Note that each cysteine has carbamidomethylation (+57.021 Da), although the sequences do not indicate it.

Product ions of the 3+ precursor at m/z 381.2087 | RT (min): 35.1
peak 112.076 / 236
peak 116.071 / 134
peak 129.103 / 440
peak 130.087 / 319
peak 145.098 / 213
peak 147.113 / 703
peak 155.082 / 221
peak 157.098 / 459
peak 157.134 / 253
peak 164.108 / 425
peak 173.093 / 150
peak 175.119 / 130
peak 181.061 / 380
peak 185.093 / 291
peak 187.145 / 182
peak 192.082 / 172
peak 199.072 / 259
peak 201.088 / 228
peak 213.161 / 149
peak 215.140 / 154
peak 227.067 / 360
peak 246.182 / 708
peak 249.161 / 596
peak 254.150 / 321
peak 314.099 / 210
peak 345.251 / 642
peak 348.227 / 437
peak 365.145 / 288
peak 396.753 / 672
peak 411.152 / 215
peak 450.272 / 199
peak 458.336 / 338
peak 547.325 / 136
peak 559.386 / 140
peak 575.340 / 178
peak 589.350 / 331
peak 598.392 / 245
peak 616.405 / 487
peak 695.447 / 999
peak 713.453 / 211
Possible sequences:
1. EDSPPGTLVVK 0.99
Mods: none
Theoretical neutral mass: 1140.6027 Da
Intensity explained: 65%
Source protein: Protocadherin alpha-C2 (PCDHAC2, Q9Y5I4)
Protein positions: 268-278
Observed mass: 1140.604 Da
Residues the ladder does not order: E1-P4
Explained peaks:
* 147.113 = y1
* 246.182 = y2
* 345.251 = y3
* 458.336 = y4
* 559.386 = y5
* 616.405 = y6
* 713.453 = y7
* 129.103 = y1-H2O
* 130.087 = y1-NH3
* 598.392 = y6-H2O
* 695.447 = y7-H2O
* 348.227 = y7-H2O²⁺
* 396.753 = y8-H2O²⁺
* 227.067 = b2-H2O
* 314.099 = b3-H2O
* 411.152 = b4-H2O
* 155.082 = int PG
* 157.098 = int SP-CO
* 185.093 = int SP
* 187.145 = int TL-CO
* 213.161 = int LV
* 215.140 = int TL

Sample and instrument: The sample was obtained from Homo sapiens. Peptides were generated by digestion with trypsin. Peptide fragmentation: HCD.